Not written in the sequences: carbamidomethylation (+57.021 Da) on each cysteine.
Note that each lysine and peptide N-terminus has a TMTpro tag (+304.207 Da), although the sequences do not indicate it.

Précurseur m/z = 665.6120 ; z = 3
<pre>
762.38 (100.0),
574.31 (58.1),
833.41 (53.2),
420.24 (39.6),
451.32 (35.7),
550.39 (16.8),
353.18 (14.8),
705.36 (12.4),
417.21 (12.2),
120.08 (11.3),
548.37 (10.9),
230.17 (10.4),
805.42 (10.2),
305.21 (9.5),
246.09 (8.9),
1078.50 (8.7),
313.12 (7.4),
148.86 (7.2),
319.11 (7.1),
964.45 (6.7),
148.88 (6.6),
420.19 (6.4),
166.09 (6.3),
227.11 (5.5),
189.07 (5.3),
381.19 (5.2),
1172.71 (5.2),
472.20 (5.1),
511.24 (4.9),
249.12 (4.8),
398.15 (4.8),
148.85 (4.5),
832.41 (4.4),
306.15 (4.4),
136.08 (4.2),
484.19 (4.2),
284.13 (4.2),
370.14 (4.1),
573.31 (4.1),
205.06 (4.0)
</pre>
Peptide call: DPGMGAMGGMGGGMGGGM[Oxidation]F [98%]
PTMs: oxidation on M18
Calculated mass: 1993.8149 Da
Intensity explained: 69%
Backbone bonds with an ion: 11 of 18
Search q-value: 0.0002
Protein match: 60 kDa heat shock protein, mitochondrial (Hspd1, P63038)
Location: 555-573
Protein's organism: Mus musculus
Order taken from the database: P2-G3, M10-M14
Matched peaks:
b5	762.38
b3	574.31
b6	833.41
b1	420.24
b4	705.36
imm F	120.08
a6	805.42
whole tag	305.21
GMG internal	246.09
b9	1078.50
y2	313.12
GGGM[Oxidation] internal	319.11
b7	964.45
y5-CH4SO	420.19
y1	166.09
GM internal	189.07
y2-CH4SO	249.12
y3-CH4SO	306.15
y5	484.19
y3	370.14
GM[Oxidation] internal	205.06

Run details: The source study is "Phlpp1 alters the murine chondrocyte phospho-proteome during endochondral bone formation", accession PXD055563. The sample derives from Mus musculus. The sample: material: chondrocytes; extract: phosphopeptide enriched (Fe-NTA); fraction: 03. The peptides result from digestion with trypsin. The peptides were measured on Orbitrap Fusion Lumos.